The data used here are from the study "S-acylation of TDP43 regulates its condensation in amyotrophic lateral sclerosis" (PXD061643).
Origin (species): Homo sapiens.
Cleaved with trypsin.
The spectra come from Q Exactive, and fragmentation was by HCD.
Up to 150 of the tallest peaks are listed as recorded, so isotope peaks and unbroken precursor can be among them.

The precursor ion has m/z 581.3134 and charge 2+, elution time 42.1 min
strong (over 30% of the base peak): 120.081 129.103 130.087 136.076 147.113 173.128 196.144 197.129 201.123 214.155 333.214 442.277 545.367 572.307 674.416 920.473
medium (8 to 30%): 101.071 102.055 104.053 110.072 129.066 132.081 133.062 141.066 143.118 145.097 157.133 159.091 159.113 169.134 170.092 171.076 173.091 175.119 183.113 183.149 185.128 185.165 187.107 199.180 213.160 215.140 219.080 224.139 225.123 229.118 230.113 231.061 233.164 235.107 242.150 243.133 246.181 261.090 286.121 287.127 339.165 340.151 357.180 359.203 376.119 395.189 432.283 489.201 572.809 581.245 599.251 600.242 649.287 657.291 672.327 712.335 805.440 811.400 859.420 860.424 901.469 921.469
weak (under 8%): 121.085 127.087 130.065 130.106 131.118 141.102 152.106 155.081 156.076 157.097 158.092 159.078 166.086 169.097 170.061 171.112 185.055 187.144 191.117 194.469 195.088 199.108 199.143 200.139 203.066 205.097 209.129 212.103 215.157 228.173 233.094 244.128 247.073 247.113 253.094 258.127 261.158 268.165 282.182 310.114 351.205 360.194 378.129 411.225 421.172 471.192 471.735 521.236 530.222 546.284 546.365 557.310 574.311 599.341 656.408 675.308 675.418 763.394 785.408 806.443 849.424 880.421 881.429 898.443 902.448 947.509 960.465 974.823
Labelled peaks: 147.113 is y1, 129.103 is y1-H2O, 214.155 is a2, 333.214 is y3, 920.473 is y8, 130.087 is y1-NH3, 674.416 is y6, 572.307 is precursor-H2O++, 545.367 is y5, 572.809 is precursor-H2O++ iso1, 101.071 is a1, 599.251 is b5-H2O, 340.151 is b3-NH3, 432.283 is y4, 104.053 is Imm-M, 225.123 is b2-NH3, 246.181 is y2, 376.119 is DME internal, 712.335 is b6-H2O, 489.201 is LDME internal, 224.139 is b2-H2O, 102.055 is Imm-E, 811.400 is b7-H2O, 921.469 is y8 iso1, 339.165 is b3-H2O, 242.150 is b2, 357.180 is b3, 675.418 is y6 iso1, 898.443 is b8-H2O, 471.192 is b4-NH3, 215.157 is a2 iso1, 228.173 is y2-H2O, 130.106 is y1-H2O iso1
Sequence: QLDMELVSVK, near certain
Mods: none | Molecular formula: C50H88N12O17S | Monoisotopic mass: 1160.6111 Da | Precursor error: +1.0 ppm | Bonds covered: 8 of 9 | Protein: REST corepressor 1 (RCOR1, Q9UKL0) | Position in protein: 340-349 | Measured neutral mass: 1160.612 Da | Order not shown by the fragments: Q1-L2